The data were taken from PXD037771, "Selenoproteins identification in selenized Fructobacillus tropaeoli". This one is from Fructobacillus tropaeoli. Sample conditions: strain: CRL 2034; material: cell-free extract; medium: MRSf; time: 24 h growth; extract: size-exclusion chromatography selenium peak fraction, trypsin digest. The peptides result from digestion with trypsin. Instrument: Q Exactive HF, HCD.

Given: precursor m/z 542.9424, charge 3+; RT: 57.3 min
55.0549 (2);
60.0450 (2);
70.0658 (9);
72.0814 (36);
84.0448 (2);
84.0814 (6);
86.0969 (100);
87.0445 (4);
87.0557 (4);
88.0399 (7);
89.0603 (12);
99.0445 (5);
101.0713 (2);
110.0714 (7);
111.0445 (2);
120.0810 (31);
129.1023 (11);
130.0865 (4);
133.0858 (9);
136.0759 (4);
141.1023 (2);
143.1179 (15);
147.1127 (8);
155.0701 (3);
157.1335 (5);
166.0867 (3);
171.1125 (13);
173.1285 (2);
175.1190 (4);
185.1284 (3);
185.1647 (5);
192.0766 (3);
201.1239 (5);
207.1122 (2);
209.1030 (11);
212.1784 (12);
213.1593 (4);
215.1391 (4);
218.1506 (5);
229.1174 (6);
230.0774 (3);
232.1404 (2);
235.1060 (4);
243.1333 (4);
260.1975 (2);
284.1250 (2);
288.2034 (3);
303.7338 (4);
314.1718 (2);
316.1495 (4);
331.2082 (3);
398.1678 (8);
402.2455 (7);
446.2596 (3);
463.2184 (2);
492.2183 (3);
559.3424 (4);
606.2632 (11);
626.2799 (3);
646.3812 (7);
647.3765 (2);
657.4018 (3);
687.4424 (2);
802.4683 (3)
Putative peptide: AHPADNLDFSLDIAK (prob. 99%)
Molecular formula: C72H111N19O24
Theoretical neutral mass: 1625.8049 Da
Intensity explained: 61%
Bond coverage: 8 of 14
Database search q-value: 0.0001
Measured neutral mass: 1625.805 Da
Order taken from the database: A1-H2, P3-D5, L7-F9, D12-I13
Peaks accounted for:
55.0549 (2) unknown;
60.0450 (2) imm. S;
70.0658 (9) imm. P;
72.0814 (36) unknown;
84.0448 (2) unknown;
84.0814 (6) imm. K-NH3;
86.0969 (100) imm. L/I;
87.0445 (4) unknown;
87.0557 (4) imm. N;
88.0399 (7) imm. D;
89.0603 (12) unknown;
99.0445 (5) unknown;
101.0713 (2) unknown;
110.0714 (7) imm. H;
111.0445 (2) unknown;
120.0810 (31) imm. F;
129.1023 (11) y1-H2O;
130.0865 (4) y1-NH3;
133.0858 (9) unknown;
136.0759 (4) unknown;
141.1023 (2) unknown;
143.1179 (15) unknown;
147.1127 (8) y1;
155.0701 (3) unknown;
157.1335 (5) int(IA-CO);
166.0867 (3) unknown;
171.1125 (13) unknown;
173.1285 (2) unknown;
175.1190 (4) unknown;
185.1284 (3) int(IA);
185.1647 (5) unknown;
192.0766 (3) unknown;
201.1239 (5) y2-NH3;
207.1122 (2) int(FS-CO);
209.1030 (11) b2;
212.1784 (12) unknown;
213.1593 (4) unknown;
215.1391 (4) unknown;
218.1506 (5) y2;
229.1174 (6) int(LD);
230.0774 (3) int(DN);
232.1404 (2) unknown;
235.1060 (4) int(FS);
243.1333 (4) unknown;
260.1975 (2) unknown;
284.1250 (2) int(PAD);
288.2034 (3) unknown;
303.7338 (4) unknown;
314.1718 (2) unknown;
316.1495 (4) int(SLD);
331.2082 (3) unknown;
398.1678 (8) int(PADN);
402.2455 (7) unknown;
446.2596 (3) y4;
463.2184 (2) int(LDFS);
492.2183 (3) b5;
559.3424 (4) y5;
606.2632 (11) b6;
626.2799 (3) int(PADNLD);
646.3812 (7) y6;
647.3765 (2) unknown;
657.4018 (3) unknown;
687.4424 (2) unknown;
802.4683 (3) unknown